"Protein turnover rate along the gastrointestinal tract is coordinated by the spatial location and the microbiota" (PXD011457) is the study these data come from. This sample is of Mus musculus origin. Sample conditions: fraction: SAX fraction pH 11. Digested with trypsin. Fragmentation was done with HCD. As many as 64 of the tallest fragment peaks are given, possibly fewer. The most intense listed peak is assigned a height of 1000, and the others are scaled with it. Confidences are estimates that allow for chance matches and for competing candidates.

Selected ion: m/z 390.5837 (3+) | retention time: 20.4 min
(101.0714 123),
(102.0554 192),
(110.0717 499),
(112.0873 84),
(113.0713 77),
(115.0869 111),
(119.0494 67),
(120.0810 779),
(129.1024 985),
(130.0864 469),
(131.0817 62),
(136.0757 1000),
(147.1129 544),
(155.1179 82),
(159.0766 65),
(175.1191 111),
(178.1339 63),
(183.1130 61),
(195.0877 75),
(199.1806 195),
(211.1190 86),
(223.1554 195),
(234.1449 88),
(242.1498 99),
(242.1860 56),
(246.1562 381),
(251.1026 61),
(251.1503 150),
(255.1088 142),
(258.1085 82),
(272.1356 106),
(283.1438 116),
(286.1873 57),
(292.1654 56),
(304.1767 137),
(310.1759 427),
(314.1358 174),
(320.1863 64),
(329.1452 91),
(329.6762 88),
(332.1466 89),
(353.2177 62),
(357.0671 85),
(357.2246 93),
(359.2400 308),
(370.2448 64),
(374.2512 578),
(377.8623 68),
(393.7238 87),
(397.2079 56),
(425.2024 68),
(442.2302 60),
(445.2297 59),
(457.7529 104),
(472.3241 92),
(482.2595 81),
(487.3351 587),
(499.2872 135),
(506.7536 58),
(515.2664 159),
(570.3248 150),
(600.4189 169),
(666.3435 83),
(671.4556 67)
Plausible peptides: {"KLQEALIARK": "very strong, 99%"}
Molecular formula: C52H96N16O14
Matched intensity: 40%
Stretches of unproven order: K1-L2, A8-R9
Fragment annotation:
129.1024,y1-18
487.3351,y4
374.2512,y3
147.1129,y1
130.0864,y1-17
102.0554,immonium E
600.4189,y5
570.3248,b5
499.2872,b4
101.0714,immonium Q
357.2246,y3-17
329.1452,internal QEA
112.0873,immonium R-17
482.2595,b4-17
671.4556,y6
370.2448,b3
353.2177,b3-17
442.2302,internal LQEA
286.1873,y2-17
242.1860,b2